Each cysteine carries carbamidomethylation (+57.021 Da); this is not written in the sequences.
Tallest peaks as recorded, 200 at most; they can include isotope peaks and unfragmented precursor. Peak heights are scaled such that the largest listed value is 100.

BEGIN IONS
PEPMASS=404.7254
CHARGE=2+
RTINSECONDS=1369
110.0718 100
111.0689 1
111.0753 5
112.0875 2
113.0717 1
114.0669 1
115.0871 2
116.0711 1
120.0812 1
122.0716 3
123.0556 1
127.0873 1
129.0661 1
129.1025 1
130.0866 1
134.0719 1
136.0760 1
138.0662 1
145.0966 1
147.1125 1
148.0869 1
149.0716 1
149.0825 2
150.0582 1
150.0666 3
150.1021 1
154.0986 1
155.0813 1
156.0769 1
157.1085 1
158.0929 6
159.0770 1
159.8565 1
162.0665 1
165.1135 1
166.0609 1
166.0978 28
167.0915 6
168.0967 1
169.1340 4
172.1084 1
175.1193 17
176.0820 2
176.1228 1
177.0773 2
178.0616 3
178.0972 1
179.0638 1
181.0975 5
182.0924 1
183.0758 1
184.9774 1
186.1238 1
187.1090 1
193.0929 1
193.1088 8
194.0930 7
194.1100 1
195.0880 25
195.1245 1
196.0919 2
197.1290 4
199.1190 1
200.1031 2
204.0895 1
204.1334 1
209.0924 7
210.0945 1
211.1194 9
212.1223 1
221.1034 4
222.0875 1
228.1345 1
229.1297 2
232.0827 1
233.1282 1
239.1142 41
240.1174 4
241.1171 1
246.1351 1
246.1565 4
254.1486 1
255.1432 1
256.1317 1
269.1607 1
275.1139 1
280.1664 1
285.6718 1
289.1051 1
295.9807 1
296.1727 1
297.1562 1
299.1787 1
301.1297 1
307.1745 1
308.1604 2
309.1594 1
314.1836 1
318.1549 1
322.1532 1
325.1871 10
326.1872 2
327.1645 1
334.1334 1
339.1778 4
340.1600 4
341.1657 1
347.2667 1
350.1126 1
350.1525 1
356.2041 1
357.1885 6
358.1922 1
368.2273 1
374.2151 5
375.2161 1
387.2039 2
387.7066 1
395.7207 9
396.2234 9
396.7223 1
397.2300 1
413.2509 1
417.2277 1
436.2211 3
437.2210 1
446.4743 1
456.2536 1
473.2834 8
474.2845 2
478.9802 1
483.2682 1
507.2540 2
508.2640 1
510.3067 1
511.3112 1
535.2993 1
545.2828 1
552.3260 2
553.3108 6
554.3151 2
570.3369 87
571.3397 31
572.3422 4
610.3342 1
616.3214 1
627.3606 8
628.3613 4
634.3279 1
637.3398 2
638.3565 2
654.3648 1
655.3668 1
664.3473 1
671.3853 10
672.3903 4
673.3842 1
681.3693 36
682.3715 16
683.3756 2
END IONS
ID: HTPVQAR
Assignment confidence: 99%
Modifications: none | Elemental formula: C34H57N13O10 | Calculated mass: 807.4351 Da | Matched intensity: 63% | Species: Homo sapiens | Residues whose order the peaks leave open: none
Marked peaks: 110.07: imm(H) | 570.34: y5 | 239.11: b2 | 571.34: y5 isotope | 175.12: y1 | 325.19: internal PVQ | 671.39: y6 | 395.72: precursor-H2O^2 | 211.12: a2 | 396.22: internal PVQA | 473.28: y4 | 553.31: y5-NH3 | 158.09: y1-NH3 | 357.19: y3-NH3 | 111.08: imm(H) isotope | 374.22: y3 | 240.12: b2 isotope | 572.34: y5 2nd isotope | 169.13: internal PV-CO | 246.16: y2 | 221.10: b2-H2O | 197.13: internal PV | 672.39: y6 isotope | 554.32: y5-NH3 isotope | 474.28: y4 isotope | 229.13: y2-NH3 | 326.19: internal PVQ isotope | 112.09: imm(R-NH3) | 200.10: internal QA | 616.32: b6-H2O | 654.36: y6-NH3 | 375.22: y3 isotope | 157.11: y1-H2O | 456.25: y4-NH3 | 212.12: a2 isotope | 545.28: b5-H2O | 285.67: y5^2 | 228.13: internal VQ | 176.12: y1 isotope | 356.20: y3-H2O | 417.23: b4-H2O | 358.19: y3-NH3 isotope | 634.33: b6 | 309.16: b6-NH3^2 | 318.15: b3-H2O | 172.11: internal QA-CO | 397.23: internal PVQA isotope | 655.37: y6-NH3 isotope

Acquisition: Taxon: Homo sapiens. Fragmented by HCD.